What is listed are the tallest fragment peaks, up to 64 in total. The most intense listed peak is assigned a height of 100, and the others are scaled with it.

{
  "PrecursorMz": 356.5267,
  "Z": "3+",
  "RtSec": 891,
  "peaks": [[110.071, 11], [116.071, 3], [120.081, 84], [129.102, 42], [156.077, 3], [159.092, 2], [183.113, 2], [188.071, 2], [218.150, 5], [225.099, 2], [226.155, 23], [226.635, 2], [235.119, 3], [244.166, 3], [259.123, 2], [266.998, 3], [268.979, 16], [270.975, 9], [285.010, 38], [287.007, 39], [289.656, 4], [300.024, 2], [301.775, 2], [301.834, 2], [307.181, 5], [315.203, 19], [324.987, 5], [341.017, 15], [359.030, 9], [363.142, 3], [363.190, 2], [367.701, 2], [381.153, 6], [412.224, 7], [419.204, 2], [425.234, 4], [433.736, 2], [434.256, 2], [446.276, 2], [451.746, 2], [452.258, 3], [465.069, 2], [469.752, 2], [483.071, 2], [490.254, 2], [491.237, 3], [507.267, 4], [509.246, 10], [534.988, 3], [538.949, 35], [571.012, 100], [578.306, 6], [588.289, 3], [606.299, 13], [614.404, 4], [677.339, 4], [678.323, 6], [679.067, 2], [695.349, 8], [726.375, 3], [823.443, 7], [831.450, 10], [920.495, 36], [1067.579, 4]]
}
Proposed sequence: FPKQDHPKA
Est. probability: 99%
Alternative assignments: -
Modified residues: none
Monoisotopic mass: 1066.5560 Da
Precursor error: +2.1 ppm
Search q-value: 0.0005
Source protein: Lysosomal-trafficking regulator (LYST, Q99698)
Residues: 195-203
Species: Homo sapiens
Order not shown by the fragments: Q4-D5, K8-A9
Annotation: 110.071 = immonium H | 120.081 = immonium F | 218.150 = y2 | 226.635 = y4²⁺ | 315.203 = y3 | 381.153 = internal-QDH | 412.224 = y7²⁺ | 451.746 = y8-H2O²⁺ | 452.258 = y4 | 509.246 = internal-KQDH | 606.299 = internal-PKQDH | 677.339 = y6-H2O | 678.323 = y6-NH3 | 695.349 = y6 | 823.443 = y7 | 920.495 = y8

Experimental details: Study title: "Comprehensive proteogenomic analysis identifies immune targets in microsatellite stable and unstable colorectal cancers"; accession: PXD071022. This sample is of Homo sapiens origin. Sample details: material: primary tumor tissue (colon); clinical group: colorectal adenocarcinoma; extract: HLA class I peptides (W6/32 immunoprecipitation). Was there a digestion step? No, the peptides were measured without protease treatment. The instrument was Orbitrap Ascend.